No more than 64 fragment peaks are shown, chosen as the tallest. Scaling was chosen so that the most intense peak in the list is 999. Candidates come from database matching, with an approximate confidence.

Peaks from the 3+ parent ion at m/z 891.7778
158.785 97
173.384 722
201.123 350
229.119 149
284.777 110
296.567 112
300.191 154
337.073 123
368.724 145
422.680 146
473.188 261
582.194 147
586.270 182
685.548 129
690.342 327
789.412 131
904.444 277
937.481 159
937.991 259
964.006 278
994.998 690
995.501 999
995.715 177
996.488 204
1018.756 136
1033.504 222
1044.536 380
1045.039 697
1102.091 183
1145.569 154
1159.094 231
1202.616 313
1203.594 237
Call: DLEDLVDSSNNFIM[Oxidation]HIVILAADGR (weak, 60%) or anything else (weak, 40%)
Neutral mass: 2672.312 Da
Ion assignments:
| m/z | ion |
|---|---|
| 201.123 | a2 |
| 229.119 | b2 |
| 473.188 | b4 |
| 586.270 | b5 |
| 937.481 | y17++ |
| 937.991 | y17++ isotope |
| 994.998 | y18++ |
| 995.501 | y18++ isotope |
| 1044.536 | y19++ |
| 1045.039 | y19++ isotope |

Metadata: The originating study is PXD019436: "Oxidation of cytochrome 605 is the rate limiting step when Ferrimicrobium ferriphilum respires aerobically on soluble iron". organism=Ferrimicrobium acidiphilum DSM 19497. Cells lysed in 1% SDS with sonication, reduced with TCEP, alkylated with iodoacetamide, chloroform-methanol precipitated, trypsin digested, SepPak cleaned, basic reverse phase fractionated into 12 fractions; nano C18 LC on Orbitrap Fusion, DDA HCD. The sample: strain: DSM 19497; material: cells. The protease here was trypsin. For these measurements the instrument was Orbitrap Fusion and fragmentation was done by HCD.